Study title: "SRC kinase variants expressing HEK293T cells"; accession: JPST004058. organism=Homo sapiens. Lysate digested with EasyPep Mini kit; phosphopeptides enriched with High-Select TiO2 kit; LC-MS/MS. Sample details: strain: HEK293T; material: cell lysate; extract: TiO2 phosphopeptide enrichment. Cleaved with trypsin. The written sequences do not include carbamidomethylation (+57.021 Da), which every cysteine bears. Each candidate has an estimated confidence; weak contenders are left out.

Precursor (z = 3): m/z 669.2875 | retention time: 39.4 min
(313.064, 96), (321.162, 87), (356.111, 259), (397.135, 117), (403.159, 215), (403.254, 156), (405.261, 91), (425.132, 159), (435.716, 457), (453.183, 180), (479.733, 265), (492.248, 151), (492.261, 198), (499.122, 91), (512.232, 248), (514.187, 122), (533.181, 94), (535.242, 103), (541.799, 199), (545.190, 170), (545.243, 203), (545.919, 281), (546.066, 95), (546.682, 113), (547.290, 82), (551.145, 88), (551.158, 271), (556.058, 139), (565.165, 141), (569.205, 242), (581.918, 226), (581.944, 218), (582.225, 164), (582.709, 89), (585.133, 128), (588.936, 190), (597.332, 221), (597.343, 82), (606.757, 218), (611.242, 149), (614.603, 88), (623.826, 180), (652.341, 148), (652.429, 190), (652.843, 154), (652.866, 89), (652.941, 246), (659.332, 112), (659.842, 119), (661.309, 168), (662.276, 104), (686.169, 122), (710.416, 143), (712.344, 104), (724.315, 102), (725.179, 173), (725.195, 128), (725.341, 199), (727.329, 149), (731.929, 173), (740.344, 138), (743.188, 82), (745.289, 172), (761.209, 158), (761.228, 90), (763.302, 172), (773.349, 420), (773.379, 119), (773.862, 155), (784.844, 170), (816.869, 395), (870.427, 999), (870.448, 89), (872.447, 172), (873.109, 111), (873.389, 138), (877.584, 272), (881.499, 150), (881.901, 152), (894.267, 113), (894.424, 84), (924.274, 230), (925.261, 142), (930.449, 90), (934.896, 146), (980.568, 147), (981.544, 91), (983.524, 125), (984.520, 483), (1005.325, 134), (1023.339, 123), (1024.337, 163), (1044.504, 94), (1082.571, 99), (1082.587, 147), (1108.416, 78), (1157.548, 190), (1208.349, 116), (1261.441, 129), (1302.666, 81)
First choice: EDESY(+79.97)GYVLPNHMMLK [very strong, 99%]
Mods: phosphorylation on Y5
Elemental formula: C85H129N20O30PS2
Calculated monoisotopic mass: 2004.8363 Da
Mass error: +2.2 ppm
Matched intensity: 27%
Bond coverage: 9 of 15
Source protein: Exosome complex component 10 (EXOSC10, Q01780)
Location: 524-539
Organism: Homo sapiens
Order not shown by the fragments: E1-E3, H12-K16
Interpreted peaks: b3-H2O at 356.111; y7++ at 435.716; y8++ at 492.261; internal NHMM at 514.187; y9++ at 541.799; internal PNHMM at 611.242; y5 at 659.332; b5-H2O at 686.169; b6-H2O at 743.188; b6 at 761.209; y12++ at 773.349; y6 at 773.379; y13++ at 816.869; y7 at 870.427; b7 at 924.274; y8 at 983.524; b8-H2O at 1005.325; b8 at 1023.339; y9 at 1082.587; y11 at 1302.666